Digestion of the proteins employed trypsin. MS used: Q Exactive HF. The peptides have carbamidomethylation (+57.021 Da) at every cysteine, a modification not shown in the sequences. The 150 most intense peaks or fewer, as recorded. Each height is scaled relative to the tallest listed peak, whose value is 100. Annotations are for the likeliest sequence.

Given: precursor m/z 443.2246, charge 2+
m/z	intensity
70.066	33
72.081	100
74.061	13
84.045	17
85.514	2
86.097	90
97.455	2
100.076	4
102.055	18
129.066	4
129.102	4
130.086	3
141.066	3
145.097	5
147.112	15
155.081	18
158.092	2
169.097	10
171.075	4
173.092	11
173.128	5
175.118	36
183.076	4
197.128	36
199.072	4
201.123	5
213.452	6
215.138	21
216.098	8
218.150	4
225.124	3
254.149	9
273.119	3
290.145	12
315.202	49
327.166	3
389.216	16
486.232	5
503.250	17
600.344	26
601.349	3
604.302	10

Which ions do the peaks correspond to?
175.118: y1+
290.145: y2+
389.216: y3+
503.250: y4+
604.302: y5+
183.076: b2+
158.092: y1-NH3+
273.119: y2-NH3+
486.232: y4-NH3+
84.045: a1+
155.081: a2+
254.149: a3+
72.081: Imm-V
74.061: Imm-T

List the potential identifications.
(-17.03)-QAVTNVDR (0.99)

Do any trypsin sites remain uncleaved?
No site was missed.

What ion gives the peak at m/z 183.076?
Ion: b2+. m/z: 183.076. Corresponds to the first 2 residues (QA), charge 1+.